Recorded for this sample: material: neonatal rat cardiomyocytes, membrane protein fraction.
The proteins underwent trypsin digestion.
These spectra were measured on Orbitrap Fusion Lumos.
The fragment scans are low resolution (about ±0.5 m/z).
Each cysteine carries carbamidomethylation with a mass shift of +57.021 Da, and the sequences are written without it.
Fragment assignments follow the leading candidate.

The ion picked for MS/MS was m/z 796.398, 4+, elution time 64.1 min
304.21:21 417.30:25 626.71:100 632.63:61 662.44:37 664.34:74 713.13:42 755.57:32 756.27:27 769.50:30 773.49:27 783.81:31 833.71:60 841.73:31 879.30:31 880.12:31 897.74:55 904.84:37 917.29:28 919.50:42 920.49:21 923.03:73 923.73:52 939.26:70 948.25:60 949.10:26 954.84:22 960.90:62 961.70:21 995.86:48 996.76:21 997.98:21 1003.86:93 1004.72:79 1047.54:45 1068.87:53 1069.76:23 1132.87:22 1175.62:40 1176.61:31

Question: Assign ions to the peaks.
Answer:
m/z 304.21: y2+
m/z 417.30: y3+
m/z 662.44: y5+
m/z 919.50: y7+
m/z 1047.54: y8+
m/z 1175.62: y9+
m/z 880.12: y14++
m/z 769.50: b13++
m/z 833.71: b14++
m/z 897.74: b15++
m/z 948.25: b16++
m/z 632.63: b16+++
m/z 1068.87: b18++
m/z 1132.87: b19++
m/z 755.57: b19+++
m/z 923.03: b23+++
m/z 960.90: b24+++
m/z 773.49: y6-NH3+
m/z 713.13: b12++ or b18+++
m/z 920.49: y7+ iso1
m/z 1176.61: y9+ iso1

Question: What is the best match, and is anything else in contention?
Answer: AHAFVVQQREEELQQTLQQEQNMLER - 0.99

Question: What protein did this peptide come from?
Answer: Plectin (Plec, P30427), residues 2193 to 2218.